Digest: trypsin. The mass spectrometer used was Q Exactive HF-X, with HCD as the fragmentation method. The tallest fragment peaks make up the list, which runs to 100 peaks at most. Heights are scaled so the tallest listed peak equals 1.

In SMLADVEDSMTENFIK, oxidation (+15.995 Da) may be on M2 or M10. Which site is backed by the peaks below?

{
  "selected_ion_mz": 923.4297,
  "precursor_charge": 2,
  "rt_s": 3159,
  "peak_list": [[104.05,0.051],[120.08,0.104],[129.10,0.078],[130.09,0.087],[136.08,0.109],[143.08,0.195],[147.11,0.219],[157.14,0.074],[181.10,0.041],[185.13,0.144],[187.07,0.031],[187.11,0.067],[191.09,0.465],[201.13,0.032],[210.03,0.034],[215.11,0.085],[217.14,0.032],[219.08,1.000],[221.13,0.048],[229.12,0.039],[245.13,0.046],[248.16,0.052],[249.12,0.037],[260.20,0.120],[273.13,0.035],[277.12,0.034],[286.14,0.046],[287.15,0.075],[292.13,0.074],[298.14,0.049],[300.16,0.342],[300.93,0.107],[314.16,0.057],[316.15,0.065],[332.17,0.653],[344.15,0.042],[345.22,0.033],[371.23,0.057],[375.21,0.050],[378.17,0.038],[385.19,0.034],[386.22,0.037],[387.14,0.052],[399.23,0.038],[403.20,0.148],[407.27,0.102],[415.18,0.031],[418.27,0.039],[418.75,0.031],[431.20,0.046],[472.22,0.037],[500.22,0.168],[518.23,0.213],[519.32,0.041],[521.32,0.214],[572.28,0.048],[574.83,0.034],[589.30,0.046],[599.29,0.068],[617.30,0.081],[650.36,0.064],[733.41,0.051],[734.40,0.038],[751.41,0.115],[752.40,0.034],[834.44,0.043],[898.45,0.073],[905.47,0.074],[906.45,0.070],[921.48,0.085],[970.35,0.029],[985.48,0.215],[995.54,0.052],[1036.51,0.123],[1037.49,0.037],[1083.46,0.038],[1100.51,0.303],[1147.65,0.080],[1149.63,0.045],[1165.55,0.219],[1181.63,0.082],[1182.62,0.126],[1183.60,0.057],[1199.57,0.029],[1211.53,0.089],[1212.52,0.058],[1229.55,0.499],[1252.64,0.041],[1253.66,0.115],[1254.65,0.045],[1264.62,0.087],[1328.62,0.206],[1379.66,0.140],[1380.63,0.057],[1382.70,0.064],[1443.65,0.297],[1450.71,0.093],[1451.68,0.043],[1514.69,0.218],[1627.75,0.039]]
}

M10 carries the modification: SMLADVEDSM[+15.9949]TENFIK. Ion evidence (b(2) at 219.08, b(3) at 332.17 and y(10) at 1229.55) fits M10, not M2.

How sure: 0.99
Marked peaks: 147.11: y(1), 260.20: y(2), 407.27: y(3), 521.32: y(4), 650.36: y(5), 751.41: y(6), 898.45: y(7), 985.48: y(8), 1100.51: y(9), 1229.55: y(10), 1328.62: y(11), 1443.65: y(12), 1514.69: y(13), 219.08: b(2), 332.17: b(3), 403.20: b(4), 518.23: b(5), 617.30: b(6), 129.10: y(1)-H2O, 130.09: y(1)-NH3, 834.44: y(7)-CH4SO, 921.48: y(8)-CH4SO, 1036.51: y(9)-CH4SO, 1165.55: y(10)-CH4SO, 1211.53: y(10)-H2O, 1212.52: y(10)-NH3, 1264.62: y(11)-CH4SO, 1379.66: y(12)-CH4SO, 314.16: b(3)-H2O, 385.19: b(4)-H2O, 500.22: b(5)-H2O, 599.29: b(6)-H2O, 191.09: a(2), 375.21: a(4), 157.14: int. LA-CO, 185.13: int. LA, 187.07: int. AD, 187.11: int. DV-CO, 201.13: int. VE-CO, 215.11: int. DV, 217.14: int. ML-CO, 229.12: int. VE, 245.13: int. ML, 286.14: int. ADV, 300.16: int. LAD, 399.23: int. LADV, 431.20: int. MLAD, 104.05: Imm-M, 120.08: Imm-F